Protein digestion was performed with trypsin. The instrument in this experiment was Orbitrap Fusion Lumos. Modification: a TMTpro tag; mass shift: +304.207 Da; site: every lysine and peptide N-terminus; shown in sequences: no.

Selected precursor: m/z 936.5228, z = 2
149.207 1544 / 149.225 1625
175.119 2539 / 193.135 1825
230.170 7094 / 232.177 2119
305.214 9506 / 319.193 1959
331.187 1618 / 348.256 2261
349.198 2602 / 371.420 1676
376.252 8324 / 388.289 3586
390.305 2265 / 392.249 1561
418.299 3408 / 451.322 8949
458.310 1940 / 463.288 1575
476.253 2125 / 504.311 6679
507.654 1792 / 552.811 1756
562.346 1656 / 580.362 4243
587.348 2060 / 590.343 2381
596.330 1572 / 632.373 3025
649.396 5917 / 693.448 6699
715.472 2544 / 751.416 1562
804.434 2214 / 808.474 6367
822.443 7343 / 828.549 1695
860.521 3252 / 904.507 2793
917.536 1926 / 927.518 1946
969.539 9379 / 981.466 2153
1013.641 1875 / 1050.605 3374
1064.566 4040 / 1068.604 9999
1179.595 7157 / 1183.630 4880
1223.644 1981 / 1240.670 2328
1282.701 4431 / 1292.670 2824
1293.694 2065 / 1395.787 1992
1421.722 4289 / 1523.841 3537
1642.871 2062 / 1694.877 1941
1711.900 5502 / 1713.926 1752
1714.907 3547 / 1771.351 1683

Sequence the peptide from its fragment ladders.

Charge 2+ and m/z 936.5228 put the neutral mass of the precursor at 1871.031 Da.

The y ladder begins at 19.018 (water plus a proton) and is read from the C-terminus:
y1 451.322: +432.304 = K(+304.21)
y2 580.362: +129.040 = E
y3 693.448: +113.086 = L/I
y4 808.474: +115.026 = D
y6 1050.605: +242.131 = a gap (could be E + L/I, in either order)
y7 1240.670: +190.065 = W(+3.99)
Spacing between the final y ion and MH+: 631.37 = residues left unassigned

b ions, from the N-terminus, starting at a proton (1.007):
b1 376.252: +375.245 = A with the terminal +304.21
b2 504.311: +128.059 = Q
b3 632.373: +128.062 = Q
b4 822.443: +190.070 = W(+3.99)
b6 1064.566: +242.123 = a gap (could be E + L/I, in either order)
b7 1179.595: +115.029 = D
b8 1292.670: +113.075 = L/I
b9 1421.722: +129.052 = E
What remains between the final b ion and the whole peptide (MH+, less water)? 432.31 = K(+304.21)

These steps get as far as AQQW[Trp->Kynurenin](242.123 Da)DLEK, leaving the gaps open. Leu and Ile weigh the same, so both are written L.

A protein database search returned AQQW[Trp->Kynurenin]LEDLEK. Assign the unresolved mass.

LE accounts for the 242.123 gap (calc. 242.127).
Peptide mass: 1871.029 Da (calculated).

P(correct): 90%
Peak labels:
y1	451.322
y2	580.362
y3	693.448
y4	808.474
y6	1050.605
y7	1240.670
b1	376.252
b2	504.311
b3	632.373
b4	822.443
b6	1064.566
b7	1179.595
b8	1292.670
b9	1421.722
y2-H2O	562.346
y7-NH3	1223.644
b4-H2O	804.434
a1	348.256
parent-H2O^2	927.518
tag ion	305.214